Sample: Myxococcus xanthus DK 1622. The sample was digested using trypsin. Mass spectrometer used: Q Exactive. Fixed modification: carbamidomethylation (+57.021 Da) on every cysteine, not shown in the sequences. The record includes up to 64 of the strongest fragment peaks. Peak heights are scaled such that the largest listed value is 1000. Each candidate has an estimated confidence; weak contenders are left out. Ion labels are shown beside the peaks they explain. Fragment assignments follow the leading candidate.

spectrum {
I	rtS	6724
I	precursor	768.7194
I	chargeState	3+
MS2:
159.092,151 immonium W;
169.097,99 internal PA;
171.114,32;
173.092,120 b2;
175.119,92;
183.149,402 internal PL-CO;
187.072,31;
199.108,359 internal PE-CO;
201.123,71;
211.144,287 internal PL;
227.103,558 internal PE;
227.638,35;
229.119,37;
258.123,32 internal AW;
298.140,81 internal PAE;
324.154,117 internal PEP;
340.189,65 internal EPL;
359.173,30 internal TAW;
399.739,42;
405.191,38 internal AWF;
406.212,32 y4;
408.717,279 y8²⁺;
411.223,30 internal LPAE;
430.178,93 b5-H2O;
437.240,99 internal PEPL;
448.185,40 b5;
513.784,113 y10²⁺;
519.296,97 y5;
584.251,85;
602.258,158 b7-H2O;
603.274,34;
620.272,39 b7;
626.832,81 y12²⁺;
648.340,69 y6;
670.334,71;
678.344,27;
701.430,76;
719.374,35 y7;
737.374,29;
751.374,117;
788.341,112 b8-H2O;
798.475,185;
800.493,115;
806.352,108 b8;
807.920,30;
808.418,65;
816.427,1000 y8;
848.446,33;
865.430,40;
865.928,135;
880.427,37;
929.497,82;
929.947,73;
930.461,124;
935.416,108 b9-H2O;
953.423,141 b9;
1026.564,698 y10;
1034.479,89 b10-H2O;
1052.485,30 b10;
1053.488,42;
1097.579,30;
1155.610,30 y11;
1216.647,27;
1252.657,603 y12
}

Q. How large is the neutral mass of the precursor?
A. Mass (neutral) 2303.136 Da, computed as (m/z − 1.00728) × 3.

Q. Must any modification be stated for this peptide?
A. Negative.

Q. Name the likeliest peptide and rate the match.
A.
- TASGMTAWFVPEPLPAELAGMK	99%

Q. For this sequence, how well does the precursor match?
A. The calculated m/z is 768.7183, so the error is +1.5 ppm.

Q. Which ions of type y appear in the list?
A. y4, y5, y6, y7, y8, y10, y11 and y12.

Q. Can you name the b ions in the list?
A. b2, b5, b7, b8, b9 and b10.

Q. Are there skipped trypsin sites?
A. None.